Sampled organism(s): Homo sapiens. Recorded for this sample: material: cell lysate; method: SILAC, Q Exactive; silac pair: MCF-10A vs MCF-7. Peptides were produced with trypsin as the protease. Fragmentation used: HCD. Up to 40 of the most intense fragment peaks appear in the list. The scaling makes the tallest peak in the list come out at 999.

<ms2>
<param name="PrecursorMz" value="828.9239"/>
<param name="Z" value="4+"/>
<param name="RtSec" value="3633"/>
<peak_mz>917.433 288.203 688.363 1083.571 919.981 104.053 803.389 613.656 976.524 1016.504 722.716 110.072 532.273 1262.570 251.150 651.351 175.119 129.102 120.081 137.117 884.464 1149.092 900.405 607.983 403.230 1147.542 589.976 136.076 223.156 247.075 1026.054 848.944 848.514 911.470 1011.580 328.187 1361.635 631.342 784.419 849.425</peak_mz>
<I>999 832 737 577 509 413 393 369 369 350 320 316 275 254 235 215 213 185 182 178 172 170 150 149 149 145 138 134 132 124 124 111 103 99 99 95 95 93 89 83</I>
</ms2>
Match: HLGRTLGLYGKDQQEAALVDMVNDGVEDLR
Confidence: 0.99
Formula: C141H230N42O48S | Monoisotopic mass: 3311.6568 Da | Explained intensity: 93% | Bond coverage: 19 of 29 | Organism: Homo sapiens | Residues the ladder does not order: H1-L2, G3-L8, G10-Q14
Ions assigned:
ion	m/z
imm. M	104.053
imm. H	110.072
imm. Y	136.076
y(1)	175.119
a(2)	223.156
internal DM	247.075
b(2)	251.150
y(2)	288.203
internal LVD	328.187
y(3)	403.230
y(4)	532.273
b(16) 3+	589.976
b(17) 3+	613.656
y(5)	631.342
b(18) 3+	651.351
y(6)	688.363
b(20) 3+	722.716
b(14) 2+	784.419
y(7)	803.389
b(8)	848.514
b(15) 2+	848.944
b(16) 2+	884.464
y(8)-NH3	900.405
b(17)-NH3 2+	911.470
y(8)	917.433
b(17) 2+	919.981
b(18) 2+	976.524
b(9)	1011.580
y(9)	1016.504
b(19) 2+	1026.054
b(20) 2+	1083.571
y(10)	1147.542
b(21) 2+	1149.092
y(11)	1262.570
y(12)	1361.635